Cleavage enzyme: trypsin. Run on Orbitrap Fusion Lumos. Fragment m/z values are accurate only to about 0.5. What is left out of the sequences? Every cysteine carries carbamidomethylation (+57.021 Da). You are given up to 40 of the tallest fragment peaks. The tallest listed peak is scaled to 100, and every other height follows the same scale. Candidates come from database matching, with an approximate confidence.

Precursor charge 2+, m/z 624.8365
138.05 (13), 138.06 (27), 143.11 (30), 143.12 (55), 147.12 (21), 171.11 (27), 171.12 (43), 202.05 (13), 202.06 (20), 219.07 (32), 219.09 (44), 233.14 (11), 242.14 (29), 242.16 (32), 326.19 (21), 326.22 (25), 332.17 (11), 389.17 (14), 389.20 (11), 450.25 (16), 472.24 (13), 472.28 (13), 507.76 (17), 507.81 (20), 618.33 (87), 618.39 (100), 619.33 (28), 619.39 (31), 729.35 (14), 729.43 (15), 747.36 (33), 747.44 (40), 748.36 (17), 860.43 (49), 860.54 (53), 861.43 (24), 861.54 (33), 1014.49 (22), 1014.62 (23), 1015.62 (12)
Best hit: AVAM(ox)IEPAGFVK - 0.99
Mods: oxidation on M4 | Calculated mass: 1247.6584 Da | Share of listed intensity explained: 40% | Bonds covered: 7 of 11 | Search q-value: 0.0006 | Precursor neutral mass: 1247.658 Da | Stretches of unproven order: A1-V2, P7-A8, G9-V11
What each peak is: a2 at 143.12, y1 at 147.12, b2 at 171.12, b3 at 242.16, b4 at 389.17, y4 at 450.25, y6 at 618.39, y6 iso1 at 619.33, y7-H2O at 729.43, y7 at 747.44, y7 iso1 at 748.36, y8 at 860.54, y8 iso1 at 861.43